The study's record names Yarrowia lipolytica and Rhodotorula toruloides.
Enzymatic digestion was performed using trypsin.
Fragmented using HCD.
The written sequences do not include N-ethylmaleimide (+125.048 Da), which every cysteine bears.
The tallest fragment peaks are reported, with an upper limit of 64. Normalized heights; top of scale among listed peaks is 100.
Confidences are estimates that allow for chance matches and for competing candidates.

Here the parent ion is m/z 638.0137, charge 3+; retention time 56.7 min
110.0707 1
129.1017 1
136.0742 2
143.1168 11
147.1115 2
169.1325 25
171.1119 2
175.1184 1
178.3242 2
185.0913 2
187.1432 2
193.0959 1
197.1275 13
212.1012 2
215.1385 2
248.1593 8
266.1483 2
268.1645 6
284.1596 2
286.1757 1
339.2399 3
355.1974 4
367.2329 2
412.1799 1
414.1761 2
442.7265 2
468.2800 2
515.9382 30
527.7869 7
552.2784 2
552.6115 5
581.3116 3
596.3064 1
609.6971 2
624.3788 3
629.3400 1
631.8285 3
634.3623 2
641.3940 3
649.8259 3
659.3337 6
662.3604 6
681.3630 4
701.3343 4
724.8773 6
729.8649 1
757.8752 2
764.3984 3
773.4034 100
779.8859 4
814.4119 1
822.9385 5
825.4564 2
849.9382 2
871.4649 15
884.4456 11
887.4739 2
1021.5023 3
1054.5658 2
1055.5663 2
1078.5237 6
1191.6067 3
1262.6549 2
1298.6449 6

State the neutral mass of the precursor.
The neutral mass is 1911.019 Da, from (m/z − 1.00728) × 3.

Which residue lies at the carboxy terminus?
Lysine (K).

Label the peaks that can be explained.
ion	m/z
y1 +K	147.1115
y2 +T	248.1593
y6	659.3337
y8 +PQ	884.4456
y8^2	442.7265
y9 +H	1021.5023
y10 +G	1078.5237
y11 +I	1191.6067
y11^2	596.3064
y12 +A	1262.6549
y12^2	631.8285
y13^2 +V	681.3630
y14^2 +S	724.8773
y15^2 +P	773.4034
y16^2 +V	822.9385
y17^2 +P	871.4649
y17^3	581.3116
b2 +GL	171.1119
b3 +P	268.1645
b4 +V	367.2329
y1-H2O	129.1017
y15-H2O^2	764.3984
a2	143.1168
a4	339.2399
internal PV-CO	169.1325
internal PS	185.0913
internal PV	197.1275
internal VPS-H2O	266.1483
internal VPS	284.1596
internal PSVA	355.1974
internal PAQD	412.1799
internal PSVAI	468.2800
Imm-H	110.0707

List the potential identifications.
GLPVPSVAIGHPQPAQDTK
Posterior probability: 99%